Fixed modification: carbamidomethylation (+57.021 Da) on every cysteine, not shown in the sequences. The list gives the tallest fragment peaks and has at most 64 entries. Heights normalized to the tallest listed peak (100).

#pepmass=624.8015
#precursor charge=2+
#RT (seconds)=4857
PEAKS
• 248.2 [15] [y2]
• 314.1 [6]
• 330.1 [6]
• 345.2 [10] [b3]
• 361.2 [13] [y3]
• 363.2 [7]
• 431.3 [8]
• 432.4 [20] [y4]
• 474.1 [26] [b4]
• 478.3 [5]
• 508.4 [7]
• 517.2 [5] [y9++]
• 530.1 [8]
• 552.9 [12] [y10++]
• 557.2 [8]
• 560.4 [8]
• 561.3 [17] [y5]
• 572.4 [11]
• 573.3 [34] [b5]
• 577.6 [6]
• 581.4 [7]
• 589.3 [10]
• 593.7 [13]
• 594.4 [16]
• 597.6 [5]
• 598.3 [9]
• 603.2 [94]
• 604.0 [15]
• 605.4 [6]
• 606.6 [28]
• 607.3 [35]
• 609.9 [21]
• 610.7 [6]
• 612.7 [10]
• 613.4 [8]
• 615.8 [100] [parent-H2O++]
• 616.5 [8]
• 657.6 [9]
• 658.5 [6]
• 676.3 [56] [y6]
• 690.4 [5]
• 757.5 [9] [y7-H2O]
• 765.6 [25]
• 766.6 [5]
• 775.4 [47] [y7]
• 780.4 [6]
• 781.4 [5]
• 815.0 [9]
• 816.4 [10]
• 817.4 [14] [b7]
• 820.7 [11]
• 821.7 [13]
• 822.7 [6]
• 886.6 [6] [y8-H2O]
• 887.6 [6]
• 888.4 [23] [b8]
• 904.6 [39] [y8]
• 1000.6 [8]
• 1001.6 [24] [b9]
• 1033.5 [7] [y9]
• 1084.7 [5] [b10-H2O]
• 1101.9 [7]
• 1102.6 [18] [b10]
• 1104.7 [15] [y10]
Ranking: {"[+43.0058]-TAEEVDEALTK": "90%"}
Formula: C51H85N13O23
Calculated monoisotopic mass: 1247.5881 Da
Mass error: +0.3 ppm
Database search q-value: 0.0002
Protein's organism: Bacillus subtilis
Order taken from the database: none

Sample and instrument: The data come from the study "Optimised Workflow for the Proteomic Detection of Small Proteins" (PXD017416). The material is from Bacillus subtilis subsp. subtilis str. 168. Proteins were proteolysed with trypsin. MS/MS fragmentation: CID. Fragment tolerance: 0.5 m/z.